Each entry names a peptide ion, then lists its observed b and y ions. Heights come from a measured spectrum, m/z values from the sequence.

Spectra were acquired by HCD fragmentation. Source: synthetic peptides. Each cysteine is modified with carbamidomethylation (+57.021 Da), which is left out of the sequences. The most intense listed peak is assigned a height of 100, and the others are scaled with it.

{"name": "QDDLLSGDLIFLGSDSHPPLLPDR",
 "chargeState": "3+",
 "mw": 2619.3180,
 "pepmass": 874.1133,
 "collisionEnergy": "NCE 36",
 "mz_array": [175.12, 244.09, 290.15, 355.71, 359.12, 387.20, 404.24, 472.20, 500.28, 516.29, 585.29, 613.37, 617.31, 645.83, 702.37, 710.42, 775.90, 807.47, 832.44, 844.37, 888.99, 944.53, 975.01, 1018.53, 1031.56, 1075.07, 1146.59, 1233.62, 1290.64, 1403.73, 1550.80, 1663.88],
 "intensity_array": [19, 10, 1, 1, 33, 23, 9, 11, 11, 1, 1, 4, 1, 6, 6, 22, 10, 100, 4, 1, 1, 6, 1, 4, 18, 1, 5, 8, 35, 16, 15, 1],
 "ann": ["y1", "b2", "y2", "y6^2", "b3", "y3", "y7^2", "b4", "y4", "y9^2", "b5", "y5", "y11^2", "y12^2", "y13^2", "y6", "y14^2", "y7", "y15^2", "b8", "y16^2", "y8", "y18^2", "y19^2", "y9", "y20^2", "y10", "y11", "y12", "y13", "y14", "y15"]}

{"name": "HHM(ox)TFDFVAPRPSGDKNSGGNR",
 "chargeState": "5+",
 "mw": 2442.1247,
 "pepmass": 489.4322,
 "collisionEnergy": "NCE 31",
 "mz_array": [175.12, 211.58, 262.11, 275.13, 283.14, 302.64, 346.18, 366.69, 393.16, 403.20, 422.16, 447.89, 466.69, 471.57, 490.24, 504.59, 523.21, 544.76, 553.62, 591.96, 604.28, 671.33, 706.85, 732.37, 756.39, 785.30, 829.92, 887.43, 932.37],
 "intensity_array": [13, 11, 26, 33, 4, 3, 8, 7, 51, 29, 7, 30, 10, 69, 100, 57, 31, 6, 23, 22, 39, 54, 90, 10, 52, 18, 6, 7, 9],
 "ann": ["y1", "b3^2", "b4^2", "b2", "y8^3", "y6^2", "y3", "y7^2", "b6^2", "y4", "b3", "y13^3", "b7^2", "y14^3", "y5", "y15^3", "b4", "y11^2", "y16^3", "y17^3", "y6", "y13^2", "y14^2", "y7", "y15^2", "b6", "y16^2", "y17^2", "b7"]}

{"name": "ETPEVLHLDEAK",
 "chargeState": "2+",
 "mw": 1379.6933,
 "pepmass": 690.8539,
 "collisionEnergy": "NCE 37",
 "mz_array": [147.11, 218.15, 231.10, 328.15, 347.19, 356.68, 413.23, 457.19, 462.22, 462.76, 527.28, 556.26, 575.30, 575.81, 712.36, 806.40, 825.45, 924.51, 1034.52, 1053.56, 1150.61],
 "intensity_array": [49, 60, 14, 4, 18, 11, 7, 5, 39, 6, 8, 5, 57, 46, 100, 3, 64, 50, 2, 29, 37],
 "ann": ["y1", "y2", "b2", "b3", "y3", "y6^2", "y7^2", "b4", "y4", "y8^2", "y9^2", "b5", "y5", "y10^2", "y6", "b7", "y7", "y8", "b9", "y9", "y10"]}

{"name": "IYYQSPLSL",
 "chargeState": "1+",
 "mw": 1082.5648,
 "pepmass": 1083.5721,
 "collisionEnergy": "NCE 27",
 "mz_array": [219.13, 277.15, 332.22, 429.27, 440.22, 516.30, 568.28, 644.36, 655.31, 752.36, 807.42, 865.45, 952.48, 970.49],
 "intensity_array": [6, 31, 4, 100, 15, 49, 11, 8, 34, 9, 8, 8, 6, 1],
 "ann": ["y2", "b2", "y3", "y4", "b3", "y5", "b4", "y6", "b5", "b6", "y7", "b7", "b8", "y8"]}

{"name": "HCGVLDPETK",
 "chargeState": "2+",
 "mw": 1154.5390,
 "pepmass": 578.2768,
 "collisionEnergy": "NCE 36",
 "mz_array": [147.11, 248.16, 298.10, 377.20, 454.19, 474.26, 567.27, 589.28, 682.30, 702.37, 1018.49],
 "intensity_array": [19, 56, 64, 9, 21, 100, 23, 17, 41, 11, 14],
 "ann": ["y1", "y2", "b2", "y3", "b4", "y4", "b5", "y5", "b6", "y6", "y9"]}

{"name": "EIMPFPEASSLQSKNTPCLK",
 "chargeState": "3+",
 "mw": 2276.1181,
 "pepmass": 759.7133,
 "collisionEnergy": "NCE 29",
 "mz_array": [147.11, 243.13, 260.20, 517.28, 681.86, 717.37, 732.37, 781.90, 830.42, 844.39, 860.47, 903.96, 947.50, 952.48, 1009.47, 1018.00, 1075.56, 1275.67, 1362.70],
 "intensity_array": [8, 28, 2, 9, 3, 8, 18, 4, 100, 2, 6, 12, 9, 53, 3, 14, 4, 2, 3],
 "ann": ["y1", "b2", "y2", "y4", "y12^2", "y13^2", "y6", "y14^2", "y15^2", "b7", "y7", "y16^2", "y8", "y17^2", "b18^2", "y18^2", "y9", "y11", "y12"]}

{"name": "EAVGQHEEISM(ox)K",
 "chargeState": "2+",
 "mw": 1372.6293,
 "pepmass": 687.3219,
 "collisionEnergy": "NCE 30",
 "mz_array": [147.11, 201.09, 294.15, 300.16, 357.18, 381.18, 445.21, 494.26, 497.24, 509.24, 537.75, 540.75, 587.28, 622.29, 622.80, 623.31, 751.34, 752.35, 880.38, 889.41, 993.46, 1074.49, 1080.50, 1227.53],
 "intensity_array": [32, 87, 27, 19, 8, 67, 23, 21, 7, 7, 87, 7, 100, 21, 25, 42, 18, 32, 47, 65, 52, 52, 14, 9],
 "ann": ["y1", "b2", "y2", "b3", "b4", "y3", "y7^2", "y4", "b9^2", "y8^2", "y9^2", "b10^2", "y10^2", "b6", "y11^2", "y5", "b7", "y6", "b8", "y7", "b9", "y9", "b10", "b11"]}

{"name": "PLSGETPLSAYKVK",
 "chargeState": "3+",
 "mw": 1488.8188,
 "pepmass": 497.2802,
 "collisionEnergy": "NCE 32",
 "mz_array": [147.11, 211.14, 246.18, 269.17, 298.18, 304.69, 348.21, 355.20, 374.28, 453.28, 484.24, 503.80, 537.34, 585.29, 596.83, 608.38, 640.35, 672.36, 682.34, 695.41, 696.89, 795.42, 808.49, 882.46, 905.55, 953.49, 1006.59, 1135.64, 1192.66, 1279.69],
 "intensity_array": [8, 21, 8, 1, 12, 4, 8, 5, 11, 21, 22, 7, 23, 73, 2, 24, 8, 1, 4, 100, 3, 4, 25, 1, 38, 1, 4, 1, 1, 1],
 "ann": ["y1", "b2", "y2", "y4^2", "b3", "y5^2", "y6^2", "b4", "y3", "y8^2", "b5", "y9^2", "y4", "b6", "y11^2", "y5", "y12^2", "b13^2", "b7", "y6", "y13^2", "b8", "y7", "b9", "y8", "b10", "y9", "y10", "y11", "y12"]}

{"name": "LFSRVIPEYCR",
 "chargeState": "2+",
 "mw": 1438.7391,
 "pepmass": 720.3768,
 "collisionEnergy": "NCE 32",
 "mz_array": [175.12, 261.16, 335.15, 348.19, 498.21, 504.29, 590.30, 603.36, 627.26, 663.83, 716.45, 724.31, 837.39, 936.46, 942.54, 1105.60, 1265.63],
 "intensity_array": [40, 17, 3, 3, 47, 22, 8, 17, 2, 8, 54, 100, 34, 37, 57, 18, 10],
 "ann": ["y1", "b2", "y2", "b3", "y3", "b4", "y9^2", "b5", "y4", "y10^2", "b6", "y5", "y6", "y7", "b8", "b9", "b10"]}

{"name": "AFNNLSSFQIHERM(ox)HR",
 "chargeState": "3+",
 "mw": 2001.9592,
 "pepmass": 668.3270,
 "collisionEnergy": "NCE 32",
 "mz_array": [175.12, 219.11, 333.16, 447.20, 560.28, 615.31, 635.32, 678.83, 722.35, 778.89, 835.91, 892.93],
 "intensity_array": [33, 16, 7, 7, 6, 9, 8, 26, 100, 28, 24, 46],
 "ann": ["y1", "b2", "b3", "b4", "b5", "y4", "y9^2", "y10^2", "y11^2", "y12^2", "y13^2", "y14^2"]}

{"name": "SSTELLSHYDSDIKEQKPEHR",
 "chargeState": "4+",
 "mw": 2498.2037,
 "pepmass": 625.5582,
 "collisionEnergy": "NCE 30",
 "mz_array": [175.07, 175.12, 269.64, 312.18, 388.89, 405.16, 427.23, 462.24, 526.29, 538.27, 548.94, 582.83, 594.62, 623.63, 640.34, 661.33, 666.37, 683.86, 699.02, 741.37, 742.04, 775.70, 775.72, 794.43, 804.73, 822.90, 891.43, 923.47, 934.95, 991.49],
 "intensity_array": [39, 18, 5, 21, 9, 5, 4, 6, 15, 46, 4, 37, 28, 48, 5, 55, 5, 12, 68, 20, 55, 100, 100, 13, 18, 32, 16, 9, 23, 9],
 "ann": ["b2", "y1", "y4^2", "y2", "y9^3", "b4", "y10^3", "y7^2", "y8^2", "y4", "y13^3", "y9^2", "y14^3", "y15^3", "y10^2", "y16^3", "y5", "y11^2", "y17^3", "y12^2", "y18^3", "b20^3", "y19^3", "y6", "y20^3", "y13^2", "y14^2", "y7", "y15^2", "y16^2"]}